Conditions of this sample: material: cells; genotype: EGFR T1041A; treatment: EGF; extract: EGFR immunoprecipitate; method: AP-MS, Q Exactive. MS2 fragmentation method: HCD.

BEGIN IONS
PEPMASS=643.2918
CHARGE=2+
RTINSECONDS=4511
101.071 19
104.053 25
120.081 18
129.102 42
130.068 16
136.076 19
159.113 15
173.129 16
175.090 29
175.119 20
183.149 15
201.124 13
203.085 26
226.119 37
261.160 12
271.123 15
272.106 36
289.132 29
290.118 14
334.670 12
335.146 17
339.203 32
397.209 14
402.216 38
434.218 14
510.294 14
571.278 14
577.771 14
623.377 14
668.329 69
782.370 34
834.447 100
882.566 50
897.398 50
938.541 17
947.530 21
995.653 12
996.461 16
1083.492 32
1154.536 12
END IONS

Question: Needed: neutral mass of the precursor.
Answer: 1284.569 Da, where the mass equals 2 times (m/z − 1.00728).

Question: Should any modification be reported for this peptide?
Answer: Yes. Modification list: carbamidomethylation on C10.

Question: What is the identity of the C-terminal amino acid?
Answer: Arginine, written R.

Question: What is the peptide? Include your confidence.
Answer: MASVDNPHVC[Carbamidomethyl]R [0.99]

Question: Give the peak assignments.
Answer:
* 104.053 = imm M
* 175.090 = a2
* 175.119 = y1
* 203.085 = b2
* 272.106 = b3-18
* 290.118 = b3
* 334.670 = y5^2
* 335.146 = y2
* 434.218 = y3
* 571.278 = y4
* 577.771 = y10^2
* 668.329 = y5
* 782.370 = y6
* 897.398 = y7
* 996.461 = y8
* 1083.492 = y9
* 1154.536 = y10

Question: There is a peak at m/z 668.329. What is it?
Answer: That peak, m/z 668.329, is y5: the last 5 residues (PHVCR), charge 1+.

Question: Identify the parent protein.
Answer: Epidermal growth factor receptor (EGFR, P00533), residues 766 to 776.

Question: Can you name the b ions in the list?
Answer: b2 and b3.